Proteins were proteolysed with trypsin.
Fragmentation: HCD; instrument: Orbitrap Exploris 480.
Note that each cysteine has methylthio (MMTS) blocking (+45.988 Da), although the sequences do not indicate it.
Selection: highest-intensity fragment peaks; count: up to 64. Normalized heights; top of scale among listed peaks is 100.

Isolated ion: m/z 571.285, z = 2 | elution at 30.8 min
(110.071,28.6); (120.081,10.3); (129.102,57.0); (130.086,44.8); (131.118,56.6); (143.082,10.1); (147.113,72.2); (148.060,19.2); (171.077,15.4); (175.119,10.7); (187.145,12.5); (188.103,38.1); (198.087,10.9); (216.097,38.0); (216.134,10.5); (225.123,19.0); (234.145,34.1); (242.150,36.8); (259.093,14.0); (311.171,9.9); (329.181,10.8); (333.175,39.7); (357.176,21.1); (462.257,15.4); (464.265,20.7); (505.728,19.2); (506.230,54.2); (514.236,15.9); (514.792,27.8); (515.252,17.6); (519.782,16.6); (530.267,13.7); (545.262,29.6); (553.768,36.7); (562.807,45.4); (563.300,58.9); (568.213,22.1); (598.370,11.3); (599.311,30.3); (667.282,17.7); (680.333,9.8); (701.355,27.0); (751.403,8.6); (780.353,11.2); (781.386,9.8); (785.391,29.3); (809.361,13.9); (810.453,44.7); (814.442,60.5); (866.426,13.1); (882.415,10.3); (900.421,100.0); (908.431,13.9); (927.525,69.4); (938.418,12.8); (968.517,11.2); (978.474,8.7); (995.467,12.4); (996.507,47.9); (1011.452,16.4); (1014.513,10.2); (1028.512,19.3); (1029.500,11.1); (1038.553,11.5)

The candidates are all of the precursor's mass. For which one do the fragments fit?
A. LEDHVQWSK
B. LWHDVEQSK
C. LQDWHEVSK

C, that is, LQDWHEVSK.

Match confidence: confident
Ion assignments:
147.11	y1
234.15	y2
462.26	y4
599.31	y5
785.39	y6
900.42	y7
242.15	b2
357.18	b3
809.36	b6
908.43	b7
995.47	b8
129.10	y1-H2O
130.09	y1-NH3
216.13	y2-H2O
882.42	y7-H2O
1011.45	y8-NH3
506.23	y8-NH3^2
225.12	b2-NH3
329.18	a3
568.21	internal-DWHE
110.07	imm H